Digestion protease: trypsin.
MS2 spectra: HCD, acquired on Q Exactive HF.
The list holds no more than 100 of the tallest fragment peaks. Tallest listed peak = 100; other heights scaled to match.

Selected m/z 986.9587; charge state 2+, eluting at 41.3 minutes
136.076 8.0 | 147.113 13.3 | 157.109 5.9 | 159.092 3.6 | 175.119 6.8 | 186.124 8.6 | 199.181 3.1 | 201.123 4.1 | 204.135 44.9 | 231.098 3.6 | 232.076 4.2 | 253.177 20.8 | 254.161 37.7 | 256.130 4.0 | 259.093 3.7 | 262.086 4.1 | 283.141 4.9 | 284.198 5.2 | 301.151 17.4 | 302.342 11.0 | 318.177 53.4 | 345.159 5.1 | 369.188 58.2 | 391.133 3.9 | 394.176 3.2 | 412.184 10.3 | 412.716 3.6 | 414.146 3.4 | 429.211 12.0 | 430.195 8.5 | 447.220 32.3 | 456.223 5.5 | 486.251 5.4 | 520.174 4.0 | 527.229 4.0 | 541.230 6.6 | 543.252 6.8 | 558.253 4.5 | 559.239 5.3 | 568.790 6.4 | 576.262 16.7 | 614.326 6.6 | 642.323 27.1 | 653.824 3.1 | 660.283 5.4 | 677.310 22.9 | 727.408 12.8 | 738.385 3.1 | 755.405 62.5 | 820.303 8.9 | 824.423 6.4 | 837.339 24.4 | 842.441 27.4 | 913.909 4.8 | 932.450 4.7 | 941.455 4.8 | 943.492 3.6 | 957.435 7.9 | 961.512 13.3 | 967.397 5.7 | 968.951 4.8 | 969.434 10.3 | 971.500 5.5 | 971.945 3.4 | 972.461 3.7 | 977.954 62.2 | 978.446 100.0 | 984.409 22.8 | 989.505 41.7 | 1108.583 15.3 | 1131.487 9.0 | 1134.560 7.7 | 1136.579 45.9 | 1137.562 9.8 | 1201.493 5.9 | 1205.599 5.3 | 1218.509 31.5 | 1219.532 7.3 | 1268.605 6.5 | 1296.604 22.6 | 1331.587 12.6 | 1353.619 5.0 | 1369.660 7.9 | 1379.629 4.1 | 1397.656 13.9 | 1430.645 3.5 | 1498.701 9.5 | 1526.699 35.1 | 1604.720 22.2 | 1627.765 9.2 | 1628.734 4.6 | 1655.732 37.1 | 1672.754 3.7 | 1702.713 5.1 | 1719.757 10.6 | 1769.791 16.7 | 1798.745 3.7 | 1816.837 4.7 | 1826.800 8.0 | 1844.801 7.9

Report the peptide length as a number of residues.
The peptide has 17 residues.

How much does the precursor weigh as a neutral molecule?
Evaluating 2 × (m/z − 1.00728) gives 1971.903 Da.

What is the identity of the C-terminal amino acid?
The residue is lysine (K).

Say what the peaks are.
978.45 is prec-NH3^2, 755.41 is b7, 977.95 is prec-H2O^2, 369.19 is b3, 318.18 is y3, 1136.58 is b10, 204.14 is y2, 989.51 is b9, 254.16 is b2, 1655.73 is b14, 1526.70 is b13, 447.22 is y4, 1218.51 is y10, 842.44 is b8, 642.32 is b6, 837.34 is y7, 677.31 is y6, 984.41 is y8, 1296.60 is b11, 1604.72 is y14, 301.15 is y3-NH3, 576.26 is y5, 1769.79 is b15, 1108.58 is a10, 1397.66 is b12, 961.51 is a9, 147.11 is y1, 727.41 is a7, 1331.59 is y11, 429.21 is y4-H2O, 1719.76 is y15, 1498.70 is a13, 1131.49 is y9, 820.30 is y7-NH3, 186.12 is y2-H2O, 430.20 is y4-NH3, 1826.80 is b16, 1369.66 is a12, 543.25 is b5, 614.33 is a6, 1268.61 is a11, 568.79 is b10^2, 824.42 is b8-H2O, 1201.49 is y10-NH3, 456.22 is b4, 971.50 is b9-H2O, 486.25 is b9-H2O^2, 660.28 is y6-NH3, 559.24 is y5-NH3, 1702.71 is y15-NH3, 913.91 is b16^2, 558.25 is y5-H2O, 262.09 is int(C(+57.02)T), 1379.63 is b12-H2O, 201.12 is int(IS), 520.17 is int(C(+57.02)TEE), 259.09 is int(EE), 412.72 is b8-H2O^2, 231.10 is int(TE), 1430.65 is y12, 738.39 is b7-NH3

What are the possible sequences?
- RPDSSVISFFC(+57.02)TEENGK | firm, 99%

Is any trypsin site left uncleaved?
Zero missed sites.

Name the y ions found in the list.
y1, y2, y3, y4, y5, y6, y7, y8, y9, y10, y11, y12, y14 and y15.

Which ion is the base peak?
At m/z 978.446: prec-NH3^2, corresponding to the whole peptide after loss of ammonia.